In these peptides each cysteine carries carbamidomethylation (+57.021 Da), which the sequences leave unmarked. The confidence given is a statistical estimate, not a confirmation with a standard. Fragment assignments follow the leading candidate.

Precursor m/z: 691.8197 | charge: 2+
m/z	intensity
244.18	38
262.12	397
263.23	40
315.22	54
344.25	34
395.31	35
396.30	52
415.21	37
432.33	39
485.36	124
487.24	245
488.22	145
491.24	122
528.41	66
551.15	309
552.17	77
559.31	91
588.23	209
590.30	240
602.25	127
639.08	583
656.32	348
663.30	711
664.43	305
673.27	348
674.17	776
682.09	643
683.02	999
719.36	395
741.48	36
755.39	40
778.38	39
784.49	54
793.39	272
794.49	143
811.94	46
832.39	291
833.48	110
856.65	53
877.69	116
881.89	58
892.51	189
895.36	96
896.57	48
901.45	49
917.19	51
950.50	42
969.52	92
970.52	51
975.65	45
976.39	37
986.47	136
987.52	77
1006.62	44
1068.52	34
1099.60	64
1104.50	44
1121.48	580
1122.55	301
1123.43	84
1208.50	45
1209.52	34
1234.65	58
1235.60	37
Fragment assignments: 244.18 y2-H2O+, 262.12 y2+, 396.30 b5-H2O+, 485.36 y8++, 491.24 y4+, 551.15 b6+, 552.17 b6+ M+1, 590.30 y5+, 683.02 prec-H2O++, 719.36 y6+, 793.39 b8+, 794.49 b8+ M+1, 832.39 y7+, 833.48 y7+ M+1, 892.51 b9+, 969.52 y8+, 970.52 y8+ M+1, 1006.62 b10+, 1104.50 b11-NH3+, 1121.48 b11+, 1122.55 b11+ M+1, 1208.50 b12+, 1209.52 b12+ M+1
Leading candidate: (pyro)-QASGSHIEVNDSR, almost certain
Modifications: cyclisation to pyroglutamate on the N-terminus
Share of listed intensity explained: 45%
Bonds covered: 8 of 12
Observed mass: 1381.625 Da
Order taken from the database: Q1-S5

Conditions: This sample is of Arabidopsis thaliana origin. Digest: trypsin. Instrument used: LTQ Orbitrap Velos. The fragment scans are low resolution (about ±0.5 m/z).